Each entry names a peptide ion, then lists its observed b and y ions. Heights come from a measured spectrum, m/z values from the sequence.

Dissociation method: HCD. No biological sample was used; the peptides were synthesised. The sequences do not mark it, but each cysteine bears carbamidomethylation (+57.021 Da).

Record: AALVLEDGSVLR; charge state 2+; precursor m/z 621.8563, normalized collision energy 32
143.081   12.0 <b2>
175.119   14.0 <y1>
256.166   98.0 <b3>
288.203   5.0 <y2>
355.234   27.0 <b4>
387.271   3.0 <y3>
444.743   2.0 <y8^2+>
468.318   4.0 <b5>
474.303   3.0 <y4>
531.325   43.0 <y5>
646.352   34.0 <y6>
775.394   65.0 <y7>
888.479   100.0 <y8>
987.547   30.0 <y9>
1100.631   4.0 <y10>

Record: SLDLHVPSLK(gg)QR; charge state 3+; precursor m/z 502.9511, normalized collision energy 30
175.119   9.0 <y1>
201.123   18.0 <b2>
303.178   13.0 <y2>
316.150   6.0 <b3>
329.703   2.0 <y4^2+>
381.711   2.0 <b7^2+>
421.746   19.0 <y6^2+>
471.280   2.0 <y7^2+>
539.809   10.0 <y8^2+>
545.315   21.0 <y3>
566.293   13.0 <b5>
596.352   4.0 <y9^2+>
653.865   44.0 <y10^2+>
658.399   6.0 <y4>
665.362   15.0 <b6>
710.407   8.0 <y11^2+>
745.432   9.0 <y5>
842.484   100.0 <y6>
849.446   4.0 <b8>
941.553   16.0 <y7>

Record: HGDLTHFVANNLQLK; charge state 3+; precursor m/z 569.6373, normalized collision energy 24
147.113   8.0 <y1>
195.088   4.0 <b2>
260.197   11.0 <y2>
310.115   5.0 <b3>
331.156   83.0 <b6^2+>
388.255   3.0 <y3>
404.690   100.0 <b7^2+>
423.199   3.0 <b4>
454.225   61.0 <b8^2+>
489.743   29.0 <b9^2+>
501.340   3.0 <y4>
523.803   7.0 <y9^2+>
524.246   13.0 <b5>
546.765   8.0 <b10^2+>
592.333   7.0 <y10^2+>
603.786   21.0 <b11^2+>
615.382   6.0 <y5>
642.857   2.0 <y11^2+>
660.328   16.0 <b12^2+>
661.305   24.0 <b6>
699.399   5.0 <y12^2+>
724.357   28.0 <b13^2+>
729.425   22.0 <y6>
756.912   6.0 <y13^2+>
780.900   7.0 <b14^2+>
785.423   31.0 <y14^2+>
800.462   68.0 <y7>
808.374   2.0 <b7>
899.531   58.0 <y8>
907.442   1.0 <b8>
1046.599   26.0 <y9>

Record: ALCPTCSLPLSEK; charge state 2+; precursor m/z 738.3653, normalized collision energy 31
147.113   6.0 <y1>
185.128   15.0 <b2>
276.155   4.0 <y2>
345.159   29.0 <b3>
363.187   13.0 <y3>
467.239   1.0 <y8^2+>
476.271   3.0 <y4>
517.763   2.0 <y9^2+>
543.260   1.0 <b5>
566.289   29.0 <y10^2+>
573.324   71.0 <y5>
646.305   55.0 <y11^2+>
686.408   6.0 <y6>
773.440   16.0 <y7>
790.322   1.0 <b7>
933.471   17.0 <y8>
1034.519   16.0 <y9>
1113.543   8.0 <b10>
1131.571   100.0 <y10>
1291.602   8.0 <y11>

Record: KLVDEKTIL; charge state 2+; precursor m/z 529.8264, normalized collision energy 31
132.102   28.0 <y1>
242.186   40.0 <b2>
245.186   60.0 <y2>
341.255   36.0 <b3>
407.737   48.0 <b7^2+>
456.282   52.0 <b4>
464.279   56.0 <b8^2+>
474.329   24.0 <y4>
585.324   56.0 <b5>
603.371   40.0 <y5>
713.419   100.0 <b6>
718.398   52.0 <y6>
814.467   72.0 <b7>
817.467   100.0 <y7>
927.551   12.0 <b8>
930.551   48.0 <y8>

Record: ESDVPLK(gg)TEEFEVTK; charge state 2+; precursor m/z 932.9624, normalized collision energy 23
147.113   1.0 <y1>
248.160   4.0 <y2>
332.109   13.0 <b3>
347.229   2.0 <y3>
431.177   11.0 <b4>
476.271   1.0 <y4>
528.230   1.0 <b5>
612.809   1.0 <y9^2+>
623.340   2.0 <y5>
641.314   1.0 <b6>
717.877   100.0 <y11^2+>
752.383   2.0 <y6>
767.412   12.0 <y12^2+>
824.925   4.0 <y13^2+>
868.441   2.0 <y14^2+>
881.425   4.0 <y7>
883.452   5.0 <b7>
982.473   13.0 <y8>
984.500   1.0 <b8>
1224.611   6.0 <y9>
1337.695   3.0 <y10>
1434.747   38.0 <y11>
1617.764   1.0 <b13>

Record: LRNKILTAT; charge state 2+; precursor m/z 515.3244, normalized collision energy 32
120.066   50.0 <y1>
191.103   33.0 <y2>
270.192   8.0 <b2>
292.150   12.0 <y3>
313.211   14.0 <b5^2+>
369.753   28.0 <b6^2+>
420.277   38.0 <b7^2+>
455.795   70.0 <b8^2+>
512.330   41.0 <b4>
625.414   70.0 <b5>
738.498   100.0 <b6>
839.546   18.0 <b7>
910.583   19.0 <b8>

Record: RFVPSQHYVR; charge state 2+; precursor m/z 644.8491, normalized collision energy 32
175.119   100.0 <y1>
274.187   4.1 <y2>
304.177   8.1 <b2>
403.245   18.9 <b3>
426.727   72.9 <b7^2+>
437.251   5.4 <y3>
443.730   20.3 <y7^2+>
508.259   51.4 <b8^2+>
557.793   21.6 <b9^2+>
574.310   6.8 <y4>
715.389   37.8 <b6>
789.400   4.1 <y6>
852.448   25.7 <b7>
886.453   78.4 <y7>
985.521   33.8 <y8>
1015.511   14.9 <b8>
1114.579   36.5 <b9>
1132.590   62.2 <y9>

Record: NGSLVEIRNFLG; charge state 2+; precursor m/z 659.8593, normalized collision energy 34
172.072   42.0 <b2>
189.123   11.0 <y2>
259.104   39.0 <b3>
372.188   11.0 <b4>
471.256   21.0 <b5>
606.336   24.0 <y5>
719.420   49.0 <y6>
848.462   95.0 <y7>
869.484   6.0 <b8>
947.531   100.0 <y8>
983.527   9.0 <b9>
1060.615   44.0 <y9>
1130.595   12.0 <b10>
1147.647   16.0 <y10>

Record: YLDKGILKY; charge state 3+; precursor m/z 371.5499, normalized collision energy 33
182.081   77.9 <y1>
277.155   8.4 <b2>
310.176   100.0 <y2>
361.234   22.1 <y6^2+>
392.182   3.2 <b3>
418.747   22.1 <y7^2+>
423.260   40.0 <y3>
475.289   21.1 <y8^2+>
536.344   4.2 <y4>
577.298   6.3 <b5>
593.366   43.2 <y5>
690.382   2.1 <b6>
721.461   21.1 <y6>
836.488   23.2 <y7>